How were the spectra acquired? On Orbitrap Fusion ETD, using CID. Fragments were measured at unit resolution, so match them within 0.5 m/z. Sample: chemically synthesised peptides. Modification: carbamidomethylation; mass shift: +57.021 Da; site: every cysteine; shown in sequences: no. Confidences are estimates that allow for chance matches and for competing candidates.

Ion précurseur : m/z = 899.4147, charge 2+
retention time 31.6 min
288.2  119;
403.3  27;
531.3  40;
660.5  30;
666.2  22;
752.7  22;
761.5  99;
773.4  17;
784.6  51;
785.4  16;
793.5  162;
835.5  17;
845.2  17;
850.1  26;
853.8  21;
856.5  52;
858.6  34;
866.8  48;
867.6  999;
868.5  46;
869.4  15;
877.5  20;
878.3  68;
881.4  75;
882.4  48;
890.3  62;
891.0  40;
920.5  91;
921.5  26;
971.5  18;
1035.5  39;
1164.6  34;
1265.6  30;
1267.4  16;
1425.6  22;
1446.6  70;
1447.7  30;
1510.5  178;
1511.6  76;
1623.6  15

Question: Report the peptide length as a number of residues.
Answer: 14 residues in total.

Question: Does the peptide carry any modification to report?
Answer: Yes, the peptide has oxidation on M8.

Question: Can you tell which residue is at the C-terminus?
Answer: Residue: arginine (R).

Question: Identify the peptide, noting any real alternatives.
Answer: {"VICCTEDM(ox)LEKDLR": "99%"}

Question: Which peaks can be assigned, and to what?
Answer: 1510.5: b12; 793.5: y12++; 288.2: y2; 920.5: y7; 1511.6: b12 iso1; 878.3: b7; 531.3: y4; 1035.5: y8; 1164.6: y9; 1265.6: y10; 660.5: y5; 403.3: y3; 850.1: y13++; 921.5: y7 iso1; 1425.6: y11; 773.4: y6; 1267.4: b10; 1623.6: b13

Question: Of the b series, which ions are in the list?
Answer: b7, b10, b12 and b13.